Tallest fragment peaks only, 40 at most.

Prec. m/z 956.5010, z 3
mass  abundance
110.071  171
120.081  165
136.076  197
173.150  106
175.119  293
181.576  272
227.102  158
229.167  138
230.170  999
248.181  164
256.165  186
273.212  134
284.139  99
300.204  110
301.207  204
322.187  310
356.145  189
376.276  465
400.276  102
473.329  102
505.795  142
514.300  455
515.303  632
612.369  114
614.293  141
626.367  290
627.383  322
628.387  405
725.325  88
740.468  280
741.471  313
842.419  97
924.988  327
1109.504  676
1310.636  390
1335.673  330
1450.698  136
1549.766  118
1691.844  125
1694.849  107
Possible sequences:
1. (tmt)-M(ox)DRALLELQLEPEELYQTFQR 30%
2. (tmt)-M(ox)DRALLELQLEPEEIYQTFQR 30%
These differ only by I and L, which have the same mass.
Identified fragments, taking the likeliest candidate: y1 = 175.119 | y6 = 842.419 | y10 = 1310.636 | F immonium = 120.081 | Y immonium = 136.076 | tag ion = 230.170
Probable co-eluting peptide: (tmt)-AVDLIPWM(ox)EYEFR, charge 2, m/z 957.49; its peaks: y2 = 322.187 | b2 = 400.276 | b3 = 515.303 | y4 = 614.293 | b4 = 628.387 | b5 = 741.471

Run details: The sample material stems from Mus musculus. Conditions of this sample: strain: C57BL/6J background; material: hippocampus; time: postnatal day 20; extract: total proteome (phospho-enrichment flow-through), high-pH reversed-phase fraction; tmt mix: 5 control and 5 Ndr1/2 double knockout hippocampi; fraction: high-pH fraction 4. Enzyme: trypsin. The measurements used Orbitrap Eclipse as the mass spectrometer and HCD for fragmentation.